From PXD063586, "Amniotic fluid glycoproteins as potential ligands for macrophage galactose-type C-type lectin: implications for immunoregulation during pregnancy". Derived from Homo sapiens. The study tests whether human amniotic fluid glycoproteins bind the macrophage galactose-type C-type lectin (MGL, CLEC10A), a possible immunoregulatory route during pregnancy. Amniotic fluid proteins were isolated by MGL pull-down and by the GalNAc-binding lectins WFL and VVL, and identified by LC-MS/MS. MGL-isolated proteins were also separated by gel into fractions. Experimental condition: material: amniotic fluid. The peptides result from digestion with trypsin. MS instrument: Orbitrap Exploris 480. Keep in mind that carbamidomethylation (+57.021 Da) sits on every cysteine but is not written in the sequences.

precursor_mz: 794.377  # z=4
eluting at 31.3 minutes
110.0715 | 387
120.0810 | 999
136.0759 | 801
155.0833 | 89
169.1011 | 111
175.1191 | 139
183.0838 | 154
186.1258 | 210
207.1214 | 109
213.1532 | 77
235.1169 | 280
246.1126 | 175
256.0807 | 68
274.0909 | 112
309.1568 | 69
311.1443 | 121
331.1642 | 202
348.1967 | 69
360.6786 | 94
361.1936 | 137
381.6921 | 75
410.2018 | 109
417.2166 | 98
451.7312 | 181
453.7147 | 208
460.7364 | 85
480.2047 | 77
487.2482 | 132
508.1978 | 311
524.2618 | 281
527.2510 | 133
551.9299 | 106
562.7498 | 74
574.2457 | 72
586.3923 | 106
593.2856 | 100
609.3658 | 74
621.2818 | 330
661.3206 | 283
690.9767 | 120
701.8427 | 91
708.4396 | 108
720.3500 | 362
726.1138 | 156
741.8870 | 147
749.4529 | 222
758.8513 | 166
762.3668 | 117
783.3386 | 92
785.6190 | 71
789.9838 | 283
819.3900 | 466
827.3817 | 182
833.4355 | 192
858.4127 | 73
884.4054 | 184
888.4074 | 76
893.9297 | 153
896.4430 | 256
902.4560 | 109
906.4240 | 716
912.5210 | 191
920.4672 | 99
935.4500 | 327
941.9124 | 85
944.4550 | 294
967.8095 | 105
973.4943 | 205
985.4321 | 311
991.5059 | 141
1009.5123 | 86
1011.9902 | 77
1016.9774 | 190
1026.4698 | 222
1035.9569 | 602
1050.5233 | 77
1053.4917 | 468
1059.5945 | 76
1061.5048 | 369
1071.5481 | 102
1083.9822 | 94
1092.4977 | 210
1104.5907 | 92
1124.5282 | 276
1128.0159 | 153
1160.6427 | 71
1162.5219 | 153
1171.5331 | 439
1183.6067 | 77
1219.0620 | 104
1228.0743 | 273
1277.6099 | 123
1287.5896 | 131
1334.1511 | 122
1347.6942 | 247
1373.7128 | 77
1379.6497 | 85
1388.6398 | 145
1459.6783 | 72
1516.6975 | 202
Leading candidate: [Delta:H(2)C(2)]-CSPHLVLSALTSDNHGATYAFSGTHYWR
ID confidence: 70%
Precursor neutral mass: 3173.479 Da
Labelled peaks: 110.0715 (immonium H); 120.0810 (immonium F); 136.0759 (immonium Y); 175.1191 (y(1)+); 235.1169 (internal PH); 311.1443 (b(5)++); 331.1642 (y(4)++); 360.6786 (b(6)++); 381.6921 (y(5)++); 410.2018 (y(6)++); 417.2166 (b(7)++); 451.7312 (b(8)-H2O++); 453.7147 (y(7)++); 460.7364 (b(8)++); 480.2047 (a(4)+); 487.2482 (b(9)-H2O++); 508.1978 (b(4)+); 524.2618 (y(3)+); 527.2510 (y(8)++); 593.2856 (a(5)+); 621.2818 (b(5)+); 661.3206 (y(4)+); 690.9767 (y(18)+++); 701.8427 (y(25)++++); 720.3500 (b(6)+); 758.8513 (y(13)++); 762.3668 (y(5)+); 819.3900 (y(6)+); 827.3817 (y(14)++); 833.4355 (b(7)+); 858.4127 (b(16)++); 884.4054 (y(15)++); 888.4074 (y(7)-H2O+); 893.9297 (b(17)++); 902.4560 (b(8)-H2O+); 906.4240 (y(7)+); 920.4672 (b(8)+); 935.4500 (y(25)+++); 941.9124 (y(16)++); 944.4550 (b(18)++); 967.8095 (y(26)+++); 973.4943 (b(9)-H2O+); 985.4321 (y(17)++); 991.5059 (b(9)+); 1016.9774 (b(19)-H2O++); 1035.9569 (y(18)++); 1053.4917 (y(8)+); 1061.5048 (b(20)++); 1083.9822 (y(19)-NH3++); 1092.4977 (y(19)++); 1104.5907 (b(10)+); 1124.5282 (y(9)+); 1128.0159 (y(20)++); 1162.5219 (y(21)-H2O++); 1171.5331 (y(21)++); 1219.0620 (y(22)-H2O++); 1228.0743 (y(22)++); 1277.6099 (y(23)++); 1287.5896 (y(10)+); 1334.1511 (y(24)++); 1388.6398 (y(11)+); 1459.6783 (y(12)+); 1516.6975 (y(13)+)